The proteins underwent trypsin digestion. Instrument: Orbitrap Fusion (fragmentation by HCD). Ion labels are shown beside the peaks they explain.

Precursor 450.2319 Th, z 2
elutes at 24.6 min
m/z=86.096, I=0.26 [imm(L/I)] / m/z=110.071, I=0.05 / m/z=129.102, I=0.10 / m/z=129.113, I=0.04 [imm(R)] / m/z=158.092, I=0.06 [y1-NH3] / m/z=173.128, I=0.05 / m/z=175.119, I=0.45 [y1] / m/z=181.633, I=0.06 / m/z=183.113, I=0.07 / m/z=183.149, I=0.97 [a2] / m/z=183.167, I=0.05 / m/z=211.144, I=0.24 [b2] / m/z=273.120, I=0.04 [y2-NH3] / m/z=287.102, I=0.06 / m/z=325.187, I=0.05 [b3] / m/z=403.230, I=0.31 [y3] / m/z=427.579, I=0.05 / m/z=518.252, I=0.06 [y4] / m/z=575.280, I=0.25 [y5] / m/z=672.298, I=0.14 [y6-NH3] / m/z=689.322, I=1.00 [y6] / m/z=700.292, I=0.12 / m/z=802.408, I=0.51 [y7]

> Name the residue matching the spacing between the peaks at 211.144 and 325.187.
The peaks are 114.043 apart, matching asparagine (N) with residue mass 114.043.

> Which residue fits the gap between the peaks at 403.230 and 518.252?
The interval measures 115.022 and matches aspartate (D), residue mass 115.027.

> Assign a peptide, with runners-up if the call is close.
PLNGDLDR
P(correct): 0.99

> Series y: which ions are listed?
y1, y3, y4, y5, y6 and y7.

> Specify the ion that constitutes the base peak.
m/z 689.322 represents y6, namely the last 6 residues (NGDLDR), charge 1+.

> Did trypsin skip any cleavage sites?
No site was missed.